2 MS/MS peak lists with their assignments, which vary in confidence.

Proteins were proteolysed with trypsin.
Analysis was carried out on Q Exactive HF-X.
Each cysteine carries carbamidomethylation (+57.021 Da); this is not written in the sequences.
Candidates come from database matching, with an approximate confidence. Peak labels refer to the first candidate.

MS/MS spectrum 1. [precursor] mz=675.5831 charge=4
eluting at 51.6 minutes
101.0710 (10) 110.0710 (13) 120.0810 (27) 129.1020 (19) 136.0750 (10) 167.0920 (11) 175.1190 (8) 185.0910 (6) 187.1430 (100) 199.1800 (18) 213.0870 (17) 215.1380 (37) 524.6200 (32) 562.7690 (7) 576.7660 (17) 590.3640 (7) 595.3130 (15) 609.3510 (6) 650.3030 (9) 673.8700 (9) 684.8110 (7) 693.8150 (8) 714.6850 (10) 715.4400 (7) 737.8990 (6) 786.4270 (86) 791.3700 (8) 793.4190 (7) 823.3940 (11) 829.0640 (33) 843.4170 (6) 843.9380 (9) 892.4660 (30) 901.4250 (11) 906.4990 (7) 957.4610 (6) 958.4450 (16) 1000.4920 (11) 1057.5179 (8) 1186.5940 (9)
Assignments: none made
Interpretation: unassigned

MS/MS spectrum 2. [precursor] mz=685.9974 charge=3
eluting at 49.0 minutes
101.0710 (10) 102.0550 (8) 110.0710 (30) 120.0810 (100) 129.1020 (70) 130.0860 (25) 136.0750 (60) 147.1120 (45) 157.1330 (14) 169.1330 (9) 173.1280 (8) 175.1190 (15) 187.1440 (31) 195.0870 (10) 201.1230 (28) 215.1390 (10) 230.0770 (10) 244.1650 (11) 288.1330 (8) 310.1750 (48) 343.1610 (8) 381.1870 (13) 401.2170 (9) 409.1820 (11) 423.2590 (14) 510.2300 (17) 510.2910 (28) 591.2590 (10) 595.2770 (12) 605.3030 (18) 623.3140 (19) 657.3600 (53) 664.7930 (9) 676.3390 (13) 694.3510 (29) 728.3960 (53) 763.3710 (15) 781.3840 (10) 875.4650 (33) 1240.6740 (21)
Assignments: y_1 147.1120, y_2 310.1750, y_3 423.2590, y_4 510.2910, y_5 657.3600, y_6 728.3960, y_7 875.4650, b_4 409.1820, b_5 510.2300, b_6 623.3140, b_7 694.3510, b_8 781.3840, b_12^2 591.2590, b_13^2 664.7930, y_1-H2O 129.1020, y_1-NH3 130.0860, b_6-H2O 605.3030, b_7-H2O 676.3390, b_8-H2O 763.3710, a_4 381.1870, internal SL-CO 173.1280, internal TL-CO 187.1440, internal GH 195.0870, internal SL 201.1230, internal TL 215.1390, H immonium 110.0710, F immonium 120.0810, Y immonium 136.0750
Interpretation: VDGHTLASSN[Ammonia-loss]TDFAFSLYK [0.70]; or another sequence or form [0.30]